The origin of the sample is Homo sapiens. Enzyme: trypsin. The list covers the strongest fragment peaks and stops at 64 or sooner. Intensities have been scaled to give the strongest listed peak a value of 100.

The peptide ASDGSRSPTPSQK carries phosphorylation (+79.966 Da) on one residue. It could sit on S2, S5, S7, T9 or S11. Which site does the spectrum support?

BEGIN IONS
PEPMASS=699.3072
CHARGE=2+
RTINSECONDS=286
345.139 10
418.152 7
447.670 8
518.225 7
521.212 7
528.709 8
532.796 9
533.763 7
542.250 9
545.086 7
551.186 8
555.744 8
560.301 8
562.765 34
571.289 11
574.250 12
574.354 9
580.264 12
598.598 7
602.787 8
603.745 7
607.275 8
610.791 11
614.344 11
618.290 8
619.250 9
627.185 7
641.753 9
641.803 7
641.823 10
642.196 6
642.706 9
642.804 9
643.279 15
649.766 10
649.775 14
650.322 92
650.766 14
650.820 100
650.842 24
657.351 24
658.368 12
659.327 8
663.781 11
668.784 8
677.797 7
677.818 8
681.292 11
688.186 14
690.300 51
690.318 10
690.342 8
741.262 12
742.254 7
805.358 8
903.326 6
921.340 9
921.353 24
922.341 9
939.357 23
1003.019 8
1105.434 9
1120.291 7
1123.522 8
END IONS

With the modification on S7 there is a fit to b5 at 418.152 and b6 at 574.250; with it on S5 there is not. On the basis of y5 at 560.301, y6 at 657.351 and b7 at 741.262, the site that fits is S7, not T9. The assignment to S7 agrees with y6 at 657.351, b7 at 741.262 and b9 at 939.357, while the assignment to S11 does not. Modified at S7: ASDGSRS[Phospho]PTPSQK.

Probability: 95%
Ions assigned:
y5 560.301
y6 657.351
y10 2+ 562.765
y12 2+ 663.781
b5 418.152
b6 574.250
b7 741.262
b9 939.357
y11-H3PO4 2+ 571.289
b7-H3PO4 643.279
b9-H2O 921.340
b9-NH3 922.341
b11-H2O 1105.434
prec-H3PO4 2+ 650.322
prec-H2O 2+ 690.300
prec-H3PO4 2+ isotope 650.820